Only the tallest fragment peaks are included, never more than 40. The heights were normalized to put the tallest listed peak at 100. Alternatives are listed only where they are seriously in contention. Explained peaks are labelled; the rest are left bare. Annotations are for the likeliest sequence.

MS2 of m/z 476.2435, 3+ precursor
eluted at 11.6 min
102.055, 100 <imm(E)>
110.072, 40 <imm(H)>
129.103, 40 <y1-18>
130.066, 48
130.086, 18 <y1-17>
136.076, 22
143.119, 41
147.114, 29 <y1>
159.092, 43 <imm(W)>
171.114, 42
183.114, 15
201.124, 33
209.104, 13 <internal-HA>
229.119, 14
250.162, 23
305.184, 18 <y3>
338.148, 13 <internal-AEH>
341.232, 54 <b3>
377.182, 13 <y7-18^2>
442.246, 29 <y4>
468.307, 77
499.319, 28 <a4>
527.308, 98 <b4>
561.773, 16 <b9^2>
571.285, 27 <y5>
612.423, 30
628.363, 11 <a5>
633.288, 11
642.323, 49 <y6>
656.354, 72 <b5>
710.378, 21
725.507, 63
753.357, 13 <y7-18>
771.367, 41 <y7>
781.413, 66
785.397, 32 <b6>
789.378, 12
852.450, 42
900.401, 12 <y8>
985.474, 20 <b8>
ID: RIAWEEAEHASK, probability 99%
Modified residues: none | Elemental formula: C62H95N19O20 | Backbone bonds with an ion: 8 of 11 | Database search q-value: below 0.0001 | Taxon: Acididesulfobacillus acetoxydans | Observed mass: 1425.709 Da | Order not shown by the fragments: R1-A3, A10-S11

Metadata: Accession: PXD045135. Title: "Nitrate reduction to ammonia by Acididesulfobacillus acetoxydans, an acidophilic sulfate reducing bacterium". organism=Acididesulfobacillus acetoxydans. Cells sonicated, proteins reduced, alkylated, captured by protein aggregation capture, trypsin digested, C8 cleanup; nanoLC EASY-nLC1000 C18 50 min gradient, Orbitrap Exploris 480 DDA, MaxQuant LFQ. Sample details: strain: DSM 29876; material: cells; medium: anoxic basal medium with glycerol and yeast extract; time: mid-exponential phase; treatment: nitrate as electron acceptor (20 mM nitrate). Proteins were proteolysed with trypsin. Fragment spectra were generated by HCD and measured on Orbitrap Exploris 480.